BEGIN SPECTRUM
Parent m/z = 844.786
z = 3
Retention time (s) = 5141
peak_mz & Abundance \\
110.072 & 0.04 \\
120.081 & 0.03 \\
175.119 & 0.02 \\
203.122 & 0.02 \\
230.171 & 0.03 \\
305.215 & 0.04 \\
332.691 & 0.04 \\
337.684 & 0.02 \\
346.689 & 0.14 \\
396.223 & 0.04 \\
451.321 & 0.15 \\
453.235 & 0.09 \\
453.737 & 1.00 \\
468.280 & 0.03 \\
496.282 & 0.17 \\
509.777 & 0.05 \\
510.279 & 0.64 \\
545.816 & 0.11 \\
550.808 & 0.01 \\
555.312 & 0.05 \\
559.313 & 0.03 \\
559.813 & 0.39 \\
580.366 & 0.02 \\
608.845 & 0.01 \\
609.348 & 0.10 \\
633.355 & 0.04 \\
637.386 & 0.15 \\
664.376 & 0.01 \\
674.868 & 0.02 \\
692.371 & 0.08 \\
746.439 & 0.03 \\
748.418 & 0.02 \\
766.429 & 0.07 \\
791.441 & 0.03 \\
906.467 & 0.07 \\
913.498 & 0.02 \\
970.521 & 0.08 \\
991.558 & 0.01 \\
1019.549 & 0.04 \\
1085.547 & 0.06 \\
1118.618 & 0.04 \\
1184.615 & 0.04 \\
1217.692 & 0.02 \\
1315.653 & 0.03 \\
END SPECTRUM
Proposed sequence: (+304.21)-YSHVDLVVMVDGFEGEK(+304.21)
Confidence: 99%
Runners-up: none close
PTMs: a TMTpro tag on the N-terminus and a TMTpro tag on K17; Calculated monoisotopic mass: 2531.3227 Da; Explained intensity: 84%; Cleavages seen: 16 of 16; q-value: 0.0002; From protein: Serine--tRNA ligase, cytoplasmic (Sars1, P26638); Location: 168-184; Residues whose order the peaks leave open: none
Peak labels:
m/z 110.072: immonium H
m/z 120.081: immonium F
m/z 305.215: intact tag
m/z 337.684: b3-H2O^2
m/z 346.689: b3^2
m/z 396.223: b4^2
m/z 451.321: y1
m/z 453.737: b5^2
m/z 468.280: b1
m/z 510.279: b6^2
m/z 550.808: b7-H2O^2
m/z 555.312: b2
m/z 559.813: b7^2
m/z 580.366: y2
m/z 609.348: b8^2
m/z 637.386: y3
m/z 664.376: a3
m/z 674.868: b9^2
m/z 692.371: b3
m/z 748.418: y4-H2O
m/z 766.429: y4
m/z 791.441: b4
m/z 906.467: b5
m/z 913.498: y5
m/z 970.521: y6
m/z 991.558: a6
m/z 1019.549: b6
m/z 1085.547: y7
m/z 1118.618: b7
m/z 1184.615: y8
m/z 1217.692: b8
m/z 1315.653: y9

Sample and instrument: organism=Mus musculus. Digested with trypsin. Instrument = Q Exactive HF; fragmentation = HCD.